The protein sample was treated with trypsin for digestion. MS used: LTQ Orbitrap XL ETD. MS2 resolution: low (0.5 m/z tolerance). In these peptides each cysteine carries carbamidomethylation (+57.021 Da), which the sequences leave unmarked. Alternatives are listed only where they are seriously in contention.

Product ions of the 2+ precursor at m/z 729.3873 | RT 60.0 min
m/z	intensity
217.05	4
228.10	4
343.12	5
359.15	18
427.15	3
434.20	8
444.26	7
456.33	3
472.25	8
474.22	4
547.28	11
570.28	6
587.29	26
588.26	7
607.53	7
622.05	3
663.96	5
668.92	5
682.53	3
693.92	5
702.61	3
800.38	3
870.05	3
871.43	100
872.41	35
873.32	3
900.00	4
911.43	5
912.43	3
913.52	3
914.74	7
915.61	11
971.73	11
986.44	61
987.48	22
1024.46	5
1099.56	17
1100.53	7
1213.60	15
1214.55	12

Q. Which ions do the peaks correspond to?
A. a2 217.05 | b2-NH3 228.10 | b3 359.15 | y4 434.20 | a4 444.26 | b4 472.25 | y5 547.28 | b5-NH3 570.28 | b5 587.29 | b5 iso1 588.26 | y11^2 607.53 | y12^2 663.96 | y8 871.43 | y8 iso1 872.41 | b8 911.43 | b8 iso1 912.43 | y9 986.44 | y9 iso1 987.48 | b9 1024.46 | y10 1099.56 | y10 iso1 1100.53 | y11 1213.60 | y11 iso1 1214.55

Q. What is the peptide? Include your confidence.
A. MLNLDPNILTADK
Probability: 0.99
Runners-up: nothing close